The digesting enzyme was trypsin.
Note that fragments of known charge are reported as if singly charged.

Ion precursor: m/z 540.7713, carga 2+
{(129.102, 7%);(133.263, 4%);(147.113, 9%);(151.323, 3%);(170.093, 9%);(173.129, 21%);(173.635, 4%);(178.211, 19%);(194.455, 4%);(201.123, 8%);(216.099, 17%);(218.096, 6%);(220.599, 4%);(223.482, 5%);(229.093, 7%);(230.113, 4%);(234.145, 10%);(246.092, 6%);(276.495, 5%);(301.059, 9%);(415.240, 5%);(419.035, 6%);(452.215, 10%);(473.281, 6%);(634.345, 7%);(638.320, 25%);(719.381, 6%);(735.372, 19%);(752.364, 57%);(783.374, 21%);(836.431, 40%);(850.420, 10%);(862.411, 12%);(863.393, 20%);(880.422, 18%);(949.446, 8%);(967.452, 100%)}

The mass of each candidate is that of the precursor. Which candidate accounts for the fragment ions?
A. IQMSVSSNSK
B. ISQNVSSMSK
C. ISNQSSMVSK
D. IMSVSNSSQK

Answer: B, ISQNVSSMSK. Matches (b and y ions) = 3 for A, 8 for B, 6 for C and 2 for D.

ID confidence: very strong, 99%
Fragment matches: 129.102 y1-H2O+; 147.113 y1+; 173.129 a2+; 201.123 b2+; 216.099 int. SQ; 234.145 y2+; 452.215 y4+; 638.320 y6+; 752.364 y7+; 862.411 y8-H2O+; 863.393 y8-NH3+; 880.422 y8+; 949.446 y9-H2O+; 967.452 y9+